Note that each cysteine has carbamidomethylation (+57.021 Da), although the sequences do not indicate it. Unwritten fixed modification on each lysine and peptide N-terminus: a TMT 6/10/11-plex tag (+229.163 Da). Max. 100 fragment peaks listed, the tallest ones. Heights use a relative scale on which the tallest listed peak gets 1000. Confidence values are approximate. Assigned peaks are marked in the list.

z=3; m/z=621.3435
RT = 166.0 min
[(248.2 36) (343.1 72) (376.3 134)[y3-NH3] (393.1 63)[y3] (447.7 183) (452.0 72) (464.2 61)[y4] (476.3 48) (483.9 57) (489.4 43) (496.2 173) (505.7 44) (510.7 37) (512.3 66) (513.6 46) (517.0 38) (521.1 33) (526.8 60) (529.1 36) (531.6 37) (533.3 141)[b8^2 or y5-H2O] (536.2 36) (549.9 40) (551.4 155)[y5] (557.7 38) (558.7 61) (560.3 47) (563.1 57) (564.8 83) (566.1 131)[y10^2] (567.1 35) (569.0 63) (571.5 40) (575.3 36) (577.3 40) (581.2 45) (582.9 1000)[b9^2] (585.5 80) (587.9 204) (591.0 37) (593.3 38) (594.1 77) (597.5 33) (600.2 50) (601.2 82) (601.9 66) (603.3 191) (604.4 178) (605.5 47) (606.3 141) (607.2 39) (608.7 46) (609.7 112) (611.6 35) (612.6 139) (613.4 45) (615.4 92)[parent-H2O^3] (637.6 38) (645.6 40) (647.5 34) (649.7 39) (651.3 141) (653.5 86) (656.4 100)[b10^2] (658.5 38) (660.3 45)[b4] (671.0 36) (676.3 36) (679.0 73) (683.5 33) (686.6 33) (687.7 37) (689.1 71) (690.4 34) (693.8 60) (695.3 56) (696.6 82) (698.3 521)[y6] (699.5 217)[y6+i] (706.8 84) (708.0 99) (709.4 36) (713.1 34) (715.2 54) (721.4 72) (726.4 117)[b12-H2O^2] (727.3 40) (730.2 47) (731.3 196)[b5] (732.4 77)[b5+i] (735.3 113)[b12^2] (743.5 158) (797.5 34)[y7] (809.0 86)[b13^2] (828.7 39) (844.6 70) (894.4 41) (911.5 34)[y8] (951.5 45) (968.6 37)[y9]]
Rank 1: LVFAAYGNVFSAFAR
Certainty: near certain
Other contenders: none
Modified residues: only the fixed ones
Chemical formula: C87[13C]4H133N20[15N]O21
Cleavages seen: 10 of 14
Protein match: WD repeat-containing protein 36 (WDR36, Q8NI36)
Organism: Homo sapiens
Measured neutral mass: 1861.009 Da
Order not fixed by the main ion series: L1-A4, A14-R15

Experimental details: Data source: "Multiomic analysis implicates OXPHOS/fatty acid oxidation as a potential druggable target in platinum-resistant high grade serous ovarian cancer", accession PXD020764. The sample was obtained from Homo sapiens. Proteins were digested with trypsin. Fragmentation: CID; instrument: Orbitrap Fusion. Low-resolution MS/MS; allow 0.5 m/z on fragment masses.